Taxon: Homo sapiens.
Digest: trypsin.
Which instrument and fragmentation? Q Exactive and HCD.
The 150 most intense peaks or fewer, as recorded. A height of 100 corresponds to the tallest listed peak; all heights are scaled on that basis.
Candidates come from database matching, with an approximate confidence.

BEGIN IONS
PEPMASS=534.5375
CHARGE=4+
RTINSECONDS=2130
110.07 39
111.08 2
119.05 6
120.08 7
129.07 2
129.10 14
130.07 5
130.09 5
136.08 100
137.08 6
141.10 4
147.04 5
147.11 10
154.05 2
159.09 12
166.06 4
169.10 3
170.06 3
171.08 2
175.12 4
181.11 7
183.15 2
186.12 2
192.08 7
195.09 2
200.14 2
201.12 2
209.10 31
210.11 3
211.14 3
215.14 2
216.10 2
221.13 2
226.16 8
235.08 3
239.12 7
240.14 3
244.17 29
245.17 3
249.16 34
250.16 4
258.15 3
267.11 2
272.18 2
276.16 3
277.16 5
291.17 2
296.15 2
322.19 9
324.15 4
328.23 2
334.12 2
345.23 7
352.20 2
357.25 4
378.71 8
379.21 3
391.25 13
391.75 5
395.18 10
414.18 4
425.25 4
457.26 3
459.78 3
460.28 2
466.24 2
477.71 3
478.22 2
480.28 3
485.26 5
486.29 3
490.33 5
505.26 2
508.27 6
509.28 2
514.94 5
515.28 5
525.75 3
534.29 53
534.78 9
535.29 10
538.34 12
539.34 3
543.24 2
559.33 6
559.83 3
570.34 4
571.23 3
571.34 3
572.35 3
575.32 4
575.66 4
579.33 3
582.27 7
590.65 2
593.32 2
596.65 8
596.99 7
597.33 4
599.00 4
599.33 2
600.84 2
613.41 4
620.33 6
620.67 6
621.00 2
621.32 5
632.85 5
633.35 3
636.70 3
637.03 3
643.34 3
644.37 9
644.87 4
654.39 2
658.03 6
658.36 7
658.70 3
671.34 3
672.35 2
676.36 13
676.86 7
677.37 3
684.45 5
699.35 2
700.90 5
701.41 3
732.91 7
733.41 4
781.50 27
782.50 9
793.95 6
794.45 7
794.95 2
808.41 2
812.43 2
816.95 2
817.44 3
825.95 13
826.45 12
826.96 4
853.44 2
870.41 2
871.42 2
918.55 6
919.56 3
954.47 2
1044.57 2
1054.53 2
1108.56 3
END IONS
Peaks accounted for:
110.07	imm(H)
111.08	imm(H)+i
129.10	y1-H2O
130.09	y1-NH3
136.08	imm(Y)
137.08	imm(Y)+i
141.10	internal-PA-CO
147.11	y1
159.09	imm(W)
169.10	internal-PA
181.11	internal-AH-CO
183.15	internal-LP-CO
201.12	internal-LS
209.10	internal-AH
210.11	internal-AH+i
211.14	internal-LP
226.16	y2-H2O
235.08	internal-SM(+15.99)
240.14	internal-PAA
244.17	y2
245.17	y2+i
249.16	a2
250.16	a2+i
277.16	b2
296.15	internal-HW-CO
322.19	internal-LAH
324.15	internal-HW
357.25	y3
391.25	y7^2
391.75	y7^2+i
395.18	internal-AHW
425.25	internal-PAAK(+57.02)
457.26	a4
459.78	y8^2
460.28	y8^2+i
485.26	b4
508.27	internal-LAHW
509.28	internal-LAHW+i
538.34	internal-PAAK(+57.02)L
539.34	internal-PAAK(+57.02)L+i
559.33	y10^2
559.83	y10^2+i
596.65	y15^3
596.99	y15^3+i
597.33	y15^3+2i
613.41	y5
620.33	y16^3
620.67	y16^3+i
621.00	y16^3+2i
632.85	y11^2
633.35	y11^2+i
644.37	y12-CH4SO^2
644.87	y12-CH4SO^2+i
658.03	y17^3
658.36	y17^3+i
658.70	y17^3+2i
671.34	b5
676.36	y12^2
676.86	y12^2+i
677.37	y12^2+2i
684.45	y6
700.90	y13-CH4SO^2
732.91	y13^2
733.41	y13^2+i
781.50	y7
782.50	y7+i
793.95	y14-CH4SO^2
794.45	y14-CH4SO^2+i
794.95	y14-CH4SO^2+2i
816.95	y14-H2O^2
817.44	y14-NH3^2
825.95	y14^2
826.45	y14^2+i
826.96	y14^2+2i
853.44	b7-H2O
918.55	y8
919.56	y8+i
Call: YLAHWLSM(+15.99)AQHPAAK(+57.02)LPK, probability 0.75
Observed mass: 2134.121 Da